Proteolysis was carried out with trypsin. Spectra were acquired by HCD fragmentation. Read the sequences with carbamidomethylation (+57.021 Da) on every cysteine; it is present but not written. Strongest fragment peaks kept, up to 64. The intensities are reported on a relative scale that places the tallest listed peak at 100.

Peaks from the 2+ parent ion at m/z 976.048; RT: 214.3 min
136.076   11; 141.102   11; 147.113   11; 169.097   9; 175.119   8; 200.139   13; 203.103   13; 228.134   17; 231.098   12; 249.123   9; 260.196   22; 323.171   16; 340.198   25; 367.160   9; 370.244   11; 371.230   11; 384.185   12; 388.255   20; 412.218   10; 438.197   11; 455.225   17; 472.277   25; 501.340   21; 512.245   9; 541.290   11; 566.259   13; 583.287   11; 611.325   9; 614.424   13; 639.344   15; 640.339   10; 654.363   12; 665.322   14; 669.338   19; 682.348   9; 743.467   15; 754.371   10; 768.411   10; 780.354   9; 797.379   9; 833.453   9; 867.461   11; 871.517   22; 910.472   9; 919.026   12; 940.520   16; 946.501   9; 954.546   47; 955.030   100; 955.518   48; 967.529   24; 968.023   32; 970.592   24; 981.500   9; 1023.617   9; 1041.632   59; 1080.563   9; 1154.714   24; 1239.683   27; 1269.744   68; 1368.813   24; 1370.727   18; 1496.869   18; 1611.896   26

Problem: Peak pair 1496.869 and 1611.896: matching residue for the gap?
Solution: The residue matching the gap of 115.027 is aspartate (D), residue mass 115.027.

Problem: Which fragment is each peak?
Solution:
147.11: y1 +K
260.20: y2 +L
388.26: y3 +Q
501.34: y4 +L
614.42: y5 +L
743.47: y6 +E
871.52: y7 +Q
970.59: y8 +V
1041.63: y9 +A
1154.71: y10 +I
1269.74: y11 +D
1368.81: y12 +V
1496.87: y13 +Q
1611.90: y14 +D
919.03: y16^2 +PK
340.20: b3 +(carb)-APK
455.23: b4 +D
583.29: b5 +Q
682.35: b6 +V
797.38: b7 +D
910.47: b8 +I
981.50: b9 +A
1080.56: b10 +V
669.34: b12^2 +QE
370.24: y3-18
371.23: y3-17
1023.62: y9-18
323.17: b3-17
438.20: b4-17
566.26: b5-17
665.32: b6-17
780.35: b7-17
967.53: p-17^2
200.14: internal QV-28
228.13: internal QV
968.02: p-17^2 isotope

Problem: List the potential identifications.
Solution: (carb)-APKDQVDIAVQELLQLK 99%

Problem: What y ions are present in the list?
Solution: y1, y2, y3, y4, y5, y6, y7, y8, y9, y10, y11, y12, y13, y14 and y16.